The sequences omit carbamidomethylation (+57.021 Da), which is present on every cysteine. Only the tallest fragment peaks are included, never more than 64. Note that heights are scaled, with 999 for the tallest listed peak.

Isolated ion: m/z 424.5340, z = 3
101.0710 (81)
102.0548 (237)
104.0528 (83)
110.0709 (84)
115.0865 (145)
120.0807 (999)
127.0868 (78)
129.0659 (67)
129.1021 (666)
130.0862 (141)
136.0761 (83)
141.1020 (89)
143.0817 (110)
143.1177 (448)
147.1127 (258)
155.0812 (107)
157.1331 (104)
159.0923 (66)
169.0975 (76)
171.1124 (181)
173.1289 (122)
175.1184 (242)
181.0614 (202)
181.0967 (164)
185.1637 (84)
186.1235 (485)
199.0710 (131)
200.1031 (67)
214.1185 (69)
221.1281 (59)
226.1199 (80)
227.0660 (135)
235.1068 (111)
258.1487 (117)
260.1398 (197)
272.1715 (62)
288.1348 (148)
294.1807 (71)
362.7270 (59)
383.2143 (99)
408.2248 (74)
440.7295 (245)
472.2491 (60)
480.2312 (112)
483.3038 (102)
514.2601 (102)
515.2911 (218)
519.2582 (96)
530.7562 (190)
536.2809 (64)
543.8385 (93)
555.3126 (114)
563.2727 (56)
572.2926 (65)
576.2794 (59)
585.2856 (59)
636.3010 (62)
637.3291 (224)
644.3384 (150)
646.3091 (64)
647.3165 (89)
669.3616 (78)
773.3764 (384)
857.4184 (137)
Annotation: y1 at 147.11; y2 at 294.18; y3 at 408.22; y4 at 536.28; y5 at 637.33; y6^2+ at 383.21; y7^2+ at 440.73; y8^2+ at 514.26; y1-18 at 129.10; y1-17 at 130.09; y4-17 at 519.26; b2-18 at 227.07; a1 at 102.05; prec^2+ at 636.30; int KTQN at 472.25; immonium Q at 101.07; immonium F at 120.08
Best match: EDFDKTQNFK (0.99)
PTMs: none
Mass error: -2.2 ppm
Cleavages seen: 8 of 9
Residues whose order the peaks leave open: E1-D2

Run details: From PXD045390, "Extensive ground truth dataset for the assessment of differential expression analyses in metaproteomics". Proteins were cut into peptides with trypsin. The peptide ions were fragmented by HCD; the mass spectrometer was Orbitrap Exploris 480.